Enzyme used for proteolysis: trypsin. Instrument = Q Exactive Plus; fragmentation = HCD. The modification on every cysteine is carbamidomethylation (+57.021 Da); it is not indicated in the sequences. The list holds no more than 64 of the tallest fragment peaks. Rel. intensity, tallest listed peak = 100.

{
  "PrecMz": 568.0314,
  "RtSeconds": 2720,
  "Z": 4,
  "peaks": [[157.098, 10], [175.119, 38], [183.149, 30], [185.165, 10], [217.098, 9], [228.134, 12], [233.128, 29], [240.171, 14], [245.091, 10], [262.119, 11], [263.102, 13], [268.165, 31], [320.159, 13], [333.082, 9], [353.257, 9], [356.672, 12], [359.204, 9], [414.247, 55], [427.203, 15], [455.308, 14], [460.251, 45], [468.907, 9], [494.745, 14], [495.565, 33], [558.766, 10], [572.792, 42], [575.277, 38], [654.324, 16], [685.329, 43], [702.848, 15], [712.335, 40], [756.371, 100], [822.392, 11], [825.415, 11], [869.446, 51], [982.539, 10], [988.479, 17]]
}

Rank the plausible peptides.
VKFDFNNPYGVYLHDTPSR - 99%

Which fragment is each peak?
175.119 y1; 320.159 int YGV; 356.672 y6 2+; 359.204 y3; 460.251 y4; 468.907 y12 3+; 494.745 y8 2+; 572.792 y10 2+; 575.277 y5; 654.324 y11 2+; 702.848 y12 2+; 712.335 y6; 825.415 y7; 988.479 y8

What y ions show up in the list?
y1, y3, y4, y5, y6, y7, y8, y10, y11 and y12.

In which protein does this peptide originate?
L,D-transpeptidase LdtD (ldtD, A0A0H3C6Z6), residues 390 to 408.